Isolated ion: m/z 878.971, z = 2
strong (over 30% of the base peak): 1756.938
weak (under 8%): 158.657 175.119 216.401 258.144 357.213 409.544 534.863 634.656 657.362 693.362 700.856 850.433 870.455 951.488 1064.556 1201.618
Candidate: SAVVAQHLTNTVFVDR [fairly high, 90%]
Modified residues: none | Calculated mass: 1755.9268 Da | Share of listed intensity explained: 21% | Bond coverage: 7 of 15 | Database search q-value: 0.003 | Organism: Homo sapiens
Labelled peaks:
| m/z | ion |
|---|---|
| 1064.56 | y9 |
| 258.14 | b3 |
| 357.21 | b4 |
| 951.49 | y8 |
| 1201.62 | y10 |
| 700.86 | y12++ |
| 175.12 | y1 |
| 693.36 | b7 |
| 870.46 | parent-NH3++ |
| 850.43 | y7 |

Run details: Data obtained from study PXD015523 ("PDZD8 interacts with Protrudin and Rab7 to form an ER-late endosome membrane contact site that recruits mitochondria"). Species sampled: Homo sapiens. Conditions of this sample: strain: HCT116; material: cells; treatment: DSP crosslinking; extract: immunoprecipitation, on-bead tryptic digest. Enzyme used for proteolysis: trypsin. MS used: Q Exactive Plus. The software merged each recognised isotope cluster into one peak at charge 1.